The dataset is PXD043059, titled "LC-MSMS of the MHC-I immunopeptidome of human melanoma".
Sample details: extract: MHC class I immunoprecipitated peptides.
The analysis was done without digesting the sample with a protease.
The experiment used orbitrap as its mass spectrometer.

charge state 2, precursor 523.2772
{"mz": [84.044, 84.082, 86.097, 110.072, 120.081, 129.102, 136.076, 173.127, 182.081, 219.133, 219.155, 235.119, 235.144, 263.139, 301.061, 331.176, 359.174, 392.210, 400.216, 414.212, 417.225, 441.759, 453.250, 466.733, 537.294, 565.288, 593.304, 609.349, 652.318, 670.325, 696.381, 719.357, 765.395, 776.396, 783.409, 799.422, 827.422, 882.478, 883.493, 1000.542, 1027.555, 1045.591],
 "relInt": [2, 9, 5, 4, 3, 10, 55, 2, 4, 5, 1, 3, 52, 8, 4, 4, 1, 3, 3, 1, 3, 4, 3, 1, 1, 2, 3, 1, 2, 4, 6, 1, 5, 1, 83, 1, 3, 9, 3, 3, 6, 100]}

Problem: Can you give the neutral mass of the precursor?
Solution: 1044.540 Da, calculated as (m/z − 1.00728) × 2.

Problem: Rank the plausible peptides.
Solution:
1. YVSSRPHSL: almost certain

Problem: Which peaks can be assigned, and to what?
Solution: 219.133 -> y2; 453.250 -> y4; 609.349 -> y5; 696.381 -> y6; 783.409 -> y7; 392.210 -> y7(2+); 882.478 -> y8; 263.139 -> b2; 593.304 -> b5; 827.422 -> b7; 414.212 -> b7(2+); 765.395 -> y7-H2O; 235.144 -> a2; 799.422 -> a7; 235.119 -> int PH; 86.097 -> L/I immonium; 110.072 -> H immonium; 136.076 -> Y immonium

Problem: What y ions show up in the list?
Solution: y2, y4, y5, y6, y7 and y8.

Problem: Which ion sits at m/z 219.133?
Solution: m/z 219.133 is identified as y2, representing the last 2 residues (SL), charge 1+.